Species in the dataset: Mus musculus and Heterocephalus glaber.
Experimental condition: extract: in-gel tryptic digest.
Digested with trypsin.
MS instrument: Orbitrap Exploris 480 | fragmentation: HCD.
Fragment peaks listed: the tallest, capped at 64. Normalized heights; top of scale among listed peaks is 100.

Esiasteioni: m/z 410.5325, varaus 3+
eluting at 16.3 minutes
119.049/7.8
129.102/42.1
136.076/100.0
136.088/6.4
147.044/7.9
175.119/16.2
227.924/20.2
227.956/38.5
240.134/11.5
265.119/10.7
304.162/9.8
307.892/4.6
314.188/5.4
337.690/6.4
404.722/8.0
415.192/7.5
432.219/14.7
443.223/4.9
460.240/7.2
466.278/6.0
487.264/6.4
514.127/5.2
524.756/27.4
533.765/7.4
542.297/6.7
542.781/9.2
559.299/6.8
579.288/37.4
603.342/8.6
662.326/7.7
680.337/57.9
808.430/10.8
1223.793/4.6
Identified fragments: 175.119 = y1 | 304.162 = y2 | 432.219 = y3 | 579.288 = y4 | 680.337 = y5 | 808.430 = y6 | 404.722 = y6++ | 533.765 = y8++ | 415.192 = y3-NH3 | 662.326 = y5-H2O | 460.240 = y7-H2O++ | 524.756 = y8-H2O++ | 265.119 = a2 | 136.076 = immonium Y
Top hit: YEEKTFQER (near certain, 99%)
PTMs: none | Explained intensity: 61% | Cleavages seen: 7 of 8 | Neutral mass: 1228.576 Da | Stretches of unproven order: none